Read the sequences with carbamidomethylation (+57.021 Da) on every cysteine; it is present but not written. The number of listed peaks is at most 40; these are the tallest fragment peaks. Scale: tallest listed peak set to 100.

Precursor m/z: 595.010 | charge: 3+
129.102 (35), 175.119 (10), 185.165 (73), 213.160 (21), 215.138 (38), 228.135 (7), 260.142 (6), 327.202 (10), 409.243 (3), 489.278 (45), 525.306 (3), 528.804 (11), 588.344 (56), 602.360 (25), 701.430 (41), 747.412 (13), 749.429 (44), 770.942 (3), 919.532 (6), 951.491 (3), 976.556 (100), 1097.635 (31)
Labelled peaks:
y1: 175.119
y4: 489.278
y5: 588.344
y6: 701.430
y10: 1097.635
y14 2+: 770.942
b4-H2O: 409.243
b9-H2O: 951.491
a2: 215.138
LVN internal: 327.202
Best hit: ELALMKPDAILVNISR (90%)
PTMs: none
Monoisotopic mass: 1782.0073 Da
Explained intensity: 41%
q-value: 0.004
From protein: Phosphonate dehydrogenase (ptxD, Q88HI1)
Organism: Pseudomonas putida
Measured neutral mass: 1782.008 Da
Stretches of unproven order: E1-L2, A3-K6, P7-I10, N13-S15

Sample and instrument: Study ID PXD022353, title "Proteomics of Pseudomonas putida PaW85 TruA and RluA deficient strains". Species: Pseudomonas putida KT2440. Recorded for this sample: strain: PaW85 (KT2440 isogenic); material: whole cells; genotype: wild type; medium: M9 glucose + casamino acids; time: mid-log phase. The peptides come from proteins digested with trypsin. These spectra were measured on LTQ Orbitrap XL.